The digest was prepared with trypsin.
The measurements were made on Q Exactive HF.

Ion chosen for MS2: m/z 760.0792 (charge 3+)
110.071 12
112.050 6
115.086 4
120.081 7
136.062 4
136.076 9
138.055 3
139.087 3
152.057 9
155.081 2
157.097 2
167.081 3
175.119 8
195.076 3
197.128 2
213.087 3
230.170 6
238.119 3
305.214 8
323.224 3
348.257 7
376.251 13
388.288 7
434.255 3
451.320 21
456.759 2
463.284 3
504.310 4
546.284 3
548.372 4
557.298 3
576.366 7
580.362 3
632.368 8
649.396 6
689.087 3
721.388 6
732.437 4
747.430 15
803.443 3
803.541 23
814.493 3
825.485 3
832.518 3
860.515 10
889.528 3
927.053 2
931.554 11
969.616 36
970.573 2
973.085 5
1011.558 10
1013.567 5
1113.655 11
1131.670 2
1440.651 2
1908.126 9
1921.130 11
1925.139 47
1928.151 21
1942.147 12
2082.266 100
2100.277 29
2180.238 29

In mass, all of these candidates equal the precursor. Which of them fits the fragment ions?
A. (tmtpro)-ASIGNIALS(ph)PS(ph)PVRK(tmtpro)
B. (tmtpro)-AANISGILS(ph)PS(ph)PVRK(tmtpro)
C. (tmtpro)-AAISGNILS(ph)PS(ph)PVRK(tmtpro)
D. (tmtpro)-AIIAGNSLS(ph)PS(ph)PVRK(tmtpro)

A
The b and y ion matches total 8 for A, 4 for B, 4 for C and 4 for D.

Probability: 0.99
Peaks accounted for:
ion	m/z
y1	451.32
y4	803.54
b1	376.25
b2	463.28
b3	576.37
b5	747.43
b6	860.52
b7	931.55
y6-H3PO4	969.62
b9-H3PO4	1113.66
a1	348.26
a3	548.37
a6	832.52
whole tag	305.21